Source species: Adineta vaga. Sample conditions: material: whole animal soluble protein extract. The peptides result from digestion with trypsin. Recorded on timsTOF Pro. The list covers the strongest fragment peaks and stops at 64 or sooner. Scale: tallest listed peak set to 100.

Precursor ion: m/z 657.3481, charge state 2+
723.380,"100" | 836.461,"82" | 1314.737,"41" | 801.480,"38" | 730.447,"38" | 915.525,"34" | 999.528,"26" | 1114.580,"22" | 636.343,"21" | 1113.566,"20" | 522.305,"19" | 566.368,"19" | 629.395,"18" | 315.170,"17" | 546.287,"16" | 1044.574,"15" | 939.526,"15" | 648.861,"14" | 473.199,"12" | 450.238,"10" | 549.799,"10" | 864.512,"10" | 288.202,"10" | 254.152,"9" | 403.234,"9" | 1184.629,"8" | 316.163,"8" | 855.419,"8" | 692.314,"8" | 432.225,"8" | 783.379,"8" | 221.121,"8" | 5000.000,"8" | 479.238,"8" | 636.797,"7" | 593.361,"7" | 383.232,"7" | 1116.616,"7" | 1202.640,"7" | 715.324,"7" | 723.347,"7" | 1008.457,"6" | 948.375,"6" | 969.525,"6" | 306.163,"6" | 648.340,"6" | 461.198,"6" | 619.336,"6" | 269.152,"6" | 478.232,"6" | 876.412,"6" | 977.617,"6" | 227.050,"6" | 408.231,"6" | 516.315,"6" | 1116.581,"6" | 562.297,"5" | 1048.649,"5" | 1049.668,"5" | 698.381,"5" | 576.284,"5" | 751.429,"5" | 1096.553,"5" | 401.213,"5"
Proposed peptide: SLNYLSNYIAR, 99%
Mods: none | Elemental formula: C59H92N16O18 | Matched intensity: 36% | Backbone bonds with an ion: 6 of 10 | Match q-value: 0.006 | Order not fixed by the main ion series: S1-L2, Y8-R11
Peak identities: 315.170 [b3], 450.238 [a4], 461.198 [b4-NH3], 478.232 [b4], 522.305 [y4], 636.343 [y5], 648.340 [precursor-H2O++], 723.380 [y6], 836.461 [y7], 999.528 [y8], 1096.553 [y9-NH3], 1113.566 [y9]